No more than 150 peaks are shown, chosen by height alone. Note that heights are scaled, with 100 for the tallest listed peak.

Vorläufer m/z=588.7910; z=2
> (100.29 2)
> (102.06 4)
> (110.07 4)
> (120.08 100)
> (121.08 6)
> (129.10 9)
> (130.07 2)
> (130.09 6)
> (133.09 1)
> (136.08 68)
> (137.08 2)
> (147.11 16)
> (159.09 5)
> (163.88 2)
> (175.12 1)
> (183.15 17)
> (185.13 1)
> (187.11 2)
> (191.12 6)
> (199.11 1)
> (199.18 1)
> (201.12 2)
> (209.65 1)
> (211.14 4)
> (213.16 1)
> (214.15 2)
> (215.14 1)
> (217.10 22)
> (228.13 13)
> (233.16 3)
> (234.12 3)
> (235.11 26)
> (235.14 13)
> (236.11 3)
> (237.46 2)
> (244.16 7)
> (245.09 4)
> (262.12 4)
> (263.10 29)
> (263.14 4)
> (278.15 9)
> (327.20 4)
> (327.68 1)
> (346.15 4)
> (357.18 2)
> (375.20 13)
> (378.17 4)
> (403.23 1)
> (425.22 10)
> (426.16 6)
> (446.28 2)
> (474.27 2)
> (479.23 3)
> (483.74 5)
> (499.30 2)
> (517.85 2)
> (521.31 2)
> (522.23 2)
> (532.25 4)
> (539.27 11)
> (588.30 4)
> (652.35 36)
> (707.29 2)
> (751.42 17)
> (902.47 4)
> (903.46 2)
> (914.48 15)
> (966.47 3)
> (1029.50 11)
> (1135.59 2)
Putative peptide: FDYVLNFMK
Estimated probability: 99%
Molecular formula: C57H81N11O14S
Monoisotopic mass: 1175.5685 Da
Error: -0.9 ppm
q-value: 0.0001
Source protein: glutaminase (glsa, Q1LWI2)
Residues: 278-286
Observed mass: 1175.567 Da
Order taken from the database: F1-D2
What each peak is:
- imm(F), 120.08
- imm(F) isotope, 121.08
- y1-H2O, 129.10
- y1-NH3, 130.09
- imm(Y), 136.08
- imm(Y) isotope, 137.08
- y1, 147.11
- internal VL, 213.16
- internal LN, 228.13
- internal NF-CO, 234.12
- a2, 235.11
- internal YV-CO, 235.14
- a2 isotope, 236.11
- b2-H2O, 245.09
- internal NF, 262.12
- b2, 263.10
- internal YV, 263.14
- y2, 278.15
- internal VLN, 327.20
- internal LNF, 375.20
- y3, 425.22
- b3, 426.16
- internal VLNF, 474.27
- y4-NH3, 522.23
- y4, 539.27
- y5, 652.35
- y6, 751.42
- y7, 914.48

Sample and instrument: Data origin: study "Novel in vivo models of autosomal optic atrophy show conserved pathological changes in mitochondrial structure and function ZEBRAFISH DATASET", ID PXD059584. Origin (species): Danio rerio. The study tests how loss of Opa1, the gene behind autosomal optic atrophy, affects mitochondrial proteins in vivo, using zebrafish opa1 crispant larvae. Heads of opa1 crispant and buffer-injected control larvae at about 123 hours post fertilisation were compared by label-free proteomics. Enzyme: trypsin. Measurements were performed with Q Exactive as the instrument. The software merged each recognised isotope cluster into one peak at charge 1.